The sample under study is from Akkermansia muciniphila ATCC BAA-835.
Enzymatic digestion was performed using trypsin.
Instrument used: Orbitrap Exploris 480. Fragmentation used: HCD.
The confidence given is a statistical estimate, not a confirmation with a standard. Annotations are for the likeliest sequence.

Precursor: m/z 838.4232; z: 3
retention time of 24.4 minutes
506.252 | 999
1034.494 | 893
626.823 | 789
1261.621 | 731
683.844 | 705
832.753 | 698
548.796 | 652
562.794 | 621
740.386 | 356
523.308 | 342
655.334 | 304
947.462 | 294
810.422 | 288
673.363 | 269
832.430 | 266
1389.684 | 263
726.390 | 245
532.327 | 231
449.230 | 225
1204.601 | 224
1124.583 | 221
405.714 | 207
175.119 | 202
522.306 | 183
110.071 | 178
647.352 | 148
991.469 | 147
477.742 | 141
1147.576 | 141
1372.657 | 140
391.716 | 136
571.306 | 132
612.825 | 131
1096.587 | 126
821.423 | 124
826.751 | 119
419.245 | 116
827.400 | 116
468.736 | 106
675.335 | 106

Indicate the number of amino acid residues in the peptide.
The peptide has 24 residues.

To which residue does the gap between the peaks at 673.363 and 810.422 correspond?
The two peaks differ by 137.059; this matches histidine (H), residue mass 137.059.

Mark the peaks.
y(1) 175.12, y(3) 419.25, y(4) 532.33, y(5) 647.35, y(8) 947.46, y(9) 1034.49, y(10) 1147.58, y(11) 1204.60, y(12) 1261.62, y(13) 1389.68, b(6) 673.36, b(7) 810.42, b(7)^2 405.71, b(8)^2 449.23, b(9)^2 477.74, b(10)^2 506.25, b(11) 1124.58, b(11)^2 562.79, b(12)^2 626.82, b(13)^2 655.33, b(14)^2 683.84, b(15)^2 740.39, b(20)^2 991.47, y(13)-NH3 1372.66, b(9)-H2O^2 468.74, b(14)-NH3^2 675.34, a(11) 1096.59, precursor-NH3^3 832.75, imm. H 110.07

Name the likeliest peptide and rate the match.
- VRTTTNHSGGIQGGISNGEDILMR - firm

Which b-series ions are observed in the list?
b6, b7, b8, b9, b10, b11, b12, b13, b14, b15 and b20.

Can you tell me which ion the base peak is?
Assignment for m/z 506.252: b(10)^2, i.e. the first 10 residues (VRTTTNHSGG), charge 2+.

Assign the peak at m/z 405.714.
The signal at m/z 405.714 is annotated b(7)^2: the first 7 residues (VRTTTNH), charge 2+.

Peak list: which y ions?
y1, y3, y4, y5, y8, y9, y10, y11, y12 and y13.